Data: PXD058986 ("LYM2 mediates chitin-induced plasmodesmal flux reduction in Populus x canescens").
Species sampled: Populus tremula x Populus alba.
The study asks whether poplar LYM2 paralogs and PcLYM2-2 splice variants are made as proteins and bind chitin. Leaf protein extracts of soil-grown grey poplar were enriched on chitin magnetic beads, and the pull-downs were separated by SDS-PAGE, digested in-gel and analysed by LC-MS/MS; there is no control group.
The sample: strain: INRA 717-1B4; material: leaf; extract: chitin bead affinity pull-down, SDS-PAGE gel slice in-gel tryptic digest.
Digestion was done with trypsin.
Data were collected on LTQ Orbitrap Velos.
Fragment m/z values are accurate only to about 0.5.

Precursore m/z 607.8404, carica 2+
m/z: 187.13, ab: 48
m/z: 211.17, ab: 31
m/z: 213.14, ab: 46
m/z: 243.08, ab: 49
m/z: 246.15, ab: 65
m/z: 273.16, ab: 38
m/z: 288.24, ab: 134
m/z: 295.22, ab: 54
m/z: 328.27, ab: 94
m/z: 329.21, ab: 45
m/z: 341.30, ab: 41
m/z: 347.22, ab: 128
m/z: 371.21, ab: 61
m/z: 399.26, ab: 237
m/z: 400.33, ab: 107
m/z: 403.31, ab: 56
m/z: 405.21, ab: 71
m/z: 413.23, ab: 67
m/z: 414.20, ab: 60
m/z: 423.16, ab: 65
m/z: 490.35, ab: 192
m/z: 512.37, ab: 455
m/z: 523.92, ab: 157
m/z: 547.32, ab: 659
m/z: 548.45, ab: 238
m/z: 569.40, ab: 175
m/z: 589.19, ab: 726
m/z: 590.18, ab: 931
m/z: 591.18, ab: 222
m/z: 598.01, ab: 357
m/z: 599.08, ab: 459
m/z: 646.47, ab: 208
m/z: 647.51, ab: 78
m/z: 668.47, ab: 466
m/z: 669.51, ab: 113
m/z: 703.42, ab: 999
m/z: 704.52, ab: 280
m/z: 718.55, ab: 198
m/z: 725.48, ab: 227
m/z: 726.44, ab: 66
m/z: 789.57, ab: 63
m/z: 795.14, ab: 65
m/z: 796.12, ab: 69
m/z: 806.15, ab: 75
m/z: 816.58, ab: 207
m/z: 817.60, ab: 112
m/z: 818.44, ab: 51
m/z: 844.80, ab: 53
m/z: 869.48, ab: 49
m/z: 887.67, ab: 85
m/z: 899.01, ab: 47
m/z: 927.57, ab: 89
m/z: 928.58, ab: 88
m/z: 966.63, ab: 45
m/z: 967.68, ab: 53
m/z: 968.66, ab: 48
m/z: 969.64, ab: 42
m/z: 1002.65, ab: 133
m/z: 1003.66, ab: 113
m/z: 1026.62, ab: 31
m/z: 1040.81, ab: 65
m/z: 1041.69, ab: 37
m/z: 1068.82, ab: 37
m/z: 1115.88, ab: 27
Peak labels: 213.14 -> b2, 288.24 -> y2, 328.27 -> b3, 371.21 -> a4, 399.26 -> b4, 403.31 -> y3, 490.35 -> y4, 512.37 -> b5, 547.32 -> y5, 548.45 -> y5 iso1, 569.40 -> b6, 599.08 -> prec-H2O++, 646.47 -> y6, 647.51 -> y6 iso1, 668.47 -> b7, 669.51 -> b7 iso1, 703.42 -> y7, 704.52 -> y7 iso1, 725.48 -> b8, 726.44 -> b8 iso1, 816.58 -> y8, 817.60 -> y8 iso1, 869.48 -> y9-H2O, 887.67 -> y9, 927.57 -> b10, 1002.65 -> y10
Peptide candidates:
1. VLDAIGVGSDLR [0.99]
Mods: none
Explained intensity: 57%
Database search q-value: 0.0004
Order not fixed by the main ion series: V1-L2, L11-R12